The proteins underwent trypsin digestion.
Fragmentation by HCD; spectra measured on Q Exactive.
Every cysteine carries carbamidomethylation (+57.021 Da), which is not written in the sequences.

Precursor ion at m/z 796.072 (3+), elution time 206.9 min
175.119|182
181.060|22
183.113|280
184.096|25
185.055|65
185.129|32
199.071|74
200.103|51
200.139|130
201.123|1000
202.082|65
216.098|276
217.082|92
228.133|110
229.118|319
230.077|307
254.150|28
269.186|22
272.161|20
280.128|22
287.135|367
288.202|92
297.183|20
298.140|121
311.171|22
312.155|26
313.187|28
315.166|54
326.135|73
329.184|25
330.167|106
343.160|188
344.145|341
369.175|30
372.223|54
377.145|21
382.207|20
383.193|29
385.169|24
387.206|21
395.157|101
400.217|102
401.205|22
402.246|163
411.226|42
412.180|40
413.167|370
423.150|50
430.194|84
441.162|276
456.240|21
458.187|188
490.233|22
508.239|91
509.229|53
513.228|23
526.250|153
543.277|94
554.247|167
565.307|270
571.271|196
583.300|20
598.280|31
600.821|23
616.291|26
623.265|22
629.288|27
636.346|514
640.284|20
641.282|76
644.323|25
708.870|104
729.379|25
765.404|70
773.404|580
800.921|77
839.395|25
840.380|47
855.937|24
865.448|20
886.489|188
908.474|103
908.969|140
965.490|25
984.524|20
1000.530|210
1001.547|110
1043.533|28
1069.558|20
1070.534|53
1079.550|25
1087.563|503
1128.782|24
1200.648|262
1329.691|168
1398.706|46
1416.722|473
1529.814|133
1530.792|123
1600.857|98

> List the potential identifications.
N[Deamidated]LDNLSQALSELSNLHAYNLR
Estimated probability: 0.85
Could also be: NLDN[Deamidated]LSQALSELSNLHAYNLR [0.05]
Localization is not certain.

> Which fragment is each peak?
{"175.119": "y1", "288.202": "y2", "402.246": "y3", "565.307": "y4", "636.346": "y5", "773.404": "y6", "387.206": "y6++", "886.489": "y7", "1000.530": "y8", "1087.563": "y9", "1200.648": "y10", "600.821": "y10++", "1329.691": "y11", "1416.722": "y12", "708.870": "y12++", "1529.814": "y13", "765.404": "y13++", "1600.857": "y14", "800.921": "y14++", "908.474": "y16++", "1079.550": "y19++", "229.118": "b2", "344.145": "b3", "458.187": "b4", "571.271": "b5", "1069.558": "y9-H2O", "1070.534": "y9-NH3", "1398.706": "y12-H2O", "326.135": "b3-H2O", "441.162": "b4-NH3", "554.247": "b5-NH3", "641.282": "b6-NH3", "839.395": "b8-H2O", "840.380": "b8-NH3", "201.123": "a2", "430.194": "a4", "543.277": "a5", "185.129": "int(AL)", "199.071": "int(SE-H2O)", "200.103": "int(QA)", "200.139": "int(NL-CO)", "202.082": "int(SN)", "216.098": "int(SQ)", "217.082": "int(SE)", "228.133": "int(NL)", "230.077": "int(DN)", "254.150": "int(ALS-H2O)", "272.161": "int(ALS)", "287.135": "int(SQA)", "311.171": "int(LSQ-H2O)", "312.155": "int(LSE-H2O)", "313.187": "int(QAL)", "315.166": "int(NLS)", "329.184": "int(LSQ)", "330.167": "int(LSE)", "343.160": "int(LDN)", "400.217": "int(LSQA)", "401.205": "int(ALSE)", "908.969": "y16++ iso1"}

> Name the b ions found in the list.
b2, b3, b4 and b5.

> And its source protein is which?
Hemoglobin alpha, subunit D (HBAD, A0A674HCY7), residues 72 to 92.

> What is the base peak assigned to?
That peak, m/z 201.123, is a2: the first 2 residues (NL), charge 1+, minus CO.

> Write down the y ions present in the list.
y1, y2, y3, y4, y5, y6, y7, y8, y9, y10, y11, y12, y13, y14, y16 and y19.